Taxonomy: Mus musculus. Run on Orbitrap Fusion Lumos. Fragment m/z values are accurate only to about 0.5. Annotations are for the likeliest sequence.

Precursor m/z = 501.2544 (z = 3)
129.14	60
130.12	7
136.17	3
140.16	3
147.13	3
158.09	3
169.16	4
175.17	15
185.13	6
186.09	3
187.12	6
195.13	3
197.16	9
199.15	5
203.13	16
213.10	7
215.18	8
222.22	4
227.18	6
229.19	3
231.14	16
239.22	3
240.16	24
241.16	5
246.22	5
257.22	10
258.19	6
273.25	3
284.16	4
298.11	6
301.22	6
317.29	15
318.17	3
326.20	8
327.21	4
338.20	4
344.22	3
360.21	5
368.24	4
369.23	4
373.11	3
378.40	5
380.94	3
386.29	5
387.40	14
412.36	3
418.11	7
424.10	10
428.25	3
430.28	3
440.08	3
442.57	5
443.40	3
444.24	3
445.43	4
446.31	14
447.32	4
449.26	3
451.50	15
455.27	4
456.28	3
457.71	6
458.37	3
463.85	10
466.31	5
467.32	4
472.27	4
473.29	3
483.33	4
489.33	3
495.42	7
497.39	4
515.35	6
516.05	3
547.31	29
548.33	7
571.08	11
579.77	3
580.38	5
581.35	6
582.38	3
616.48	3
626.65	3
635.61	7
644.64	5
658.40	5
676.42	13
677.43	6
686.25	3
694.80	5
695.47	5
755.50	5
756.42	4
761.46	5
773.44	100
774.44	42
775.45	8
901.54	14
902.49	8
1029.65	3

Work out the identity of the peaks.
175.17: y1 +R, 246.22: y2 +A, 317.29: y3 +A, 446.31: y4 +E, 547.31: y5 +T, 676.42: y6 +E, 773.44: y7 +P, 387.40: y7^2+, 901.54: y8 +K, 451.50: y8^2+, 1029.65: y9 +K, 515.35: y9^2+, 463.85: y12^3+ +TEE, 215.18: b2 +(+42.01)-AT, 344.22: b3 +E, 428.25: y4-H2O, 571.08: y10-H2O^2+, 197.16: b2-H2O, 326.20: b3-H2O, 455.27: b4-H2O, 447.32: y4 isotope, 548.33: y5 isotope, 677.43: y6 isotope, 774.44: y7 isotope, 902.49: y8 isotope

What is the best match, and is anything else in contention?
(+42.01)-ATEEKKPETEAAR (secure)

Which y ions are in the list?
y1, y2, y3, y4, y5, y6, y7, y8, y9 and y12.

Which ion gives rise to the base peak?
m/z 773.44 is identified as y7, representing the last 7 residues (PETEAAR), charge 1+.